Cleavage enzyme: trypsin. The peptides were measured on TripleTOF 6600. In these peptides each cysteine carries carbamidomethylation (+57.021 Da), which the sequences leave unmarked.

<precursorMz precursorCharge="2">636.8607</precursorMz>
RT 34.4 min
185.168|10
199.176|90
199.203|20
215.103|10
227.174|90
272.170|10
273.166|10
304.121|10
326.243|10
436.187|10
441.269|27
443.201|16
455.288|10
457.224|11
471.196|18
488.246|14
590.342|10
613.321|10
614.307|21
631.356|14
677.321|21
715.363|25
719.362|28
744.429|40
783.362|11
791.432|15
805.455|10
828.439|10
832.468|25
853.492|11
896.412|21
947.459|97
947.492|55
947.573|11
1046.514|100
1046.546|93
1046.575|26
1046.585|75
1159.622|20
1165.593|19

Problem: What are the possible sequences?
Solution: ILVDLEGLSWK 99%

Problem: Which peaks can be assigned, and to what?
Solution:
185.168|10 ?
199.176|90 ?
199.203|20 ?
215.103|10 ?
227.174|90 b2
272.170|10 ?
273.166|10 ?
304.121|10 ?
326.243|10 b3
436.187|10 ?
441.269|27 b4
443.201|16 ?
455.288|10 ?
457.224|11 int. VDLE
471.196|18 ?
488.246|14 ?
590.342|10 ?
613.321|10 ?
614.307|21 ?
631.356|14 ?
677.321|21 ?
715.363|25 ?
719.362|28 y6
744.429|40 ?
783.362|11 ?
791.432|15 ?
805.455|10 ?
828.439|10 ?
832.468|25 y7
853.492|11 b8
896.412|21 ?
947.459|97 ?
947.492|55 y8
947.573|11 ?
1046.514|100 ?
1046.546|93 y9
1046.575|26 ?
1046.585|75 ?
1159.622|20 y10
1165.593|19 ?

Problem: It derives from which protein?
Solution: Alpha-1,4 glucan phosphorylase (T265_00887, A0A075ABK6), residues 346 to 356; the same sequence is also encoded elsewhere (other genes: 2).

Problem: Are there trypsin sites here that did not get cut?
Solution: None present.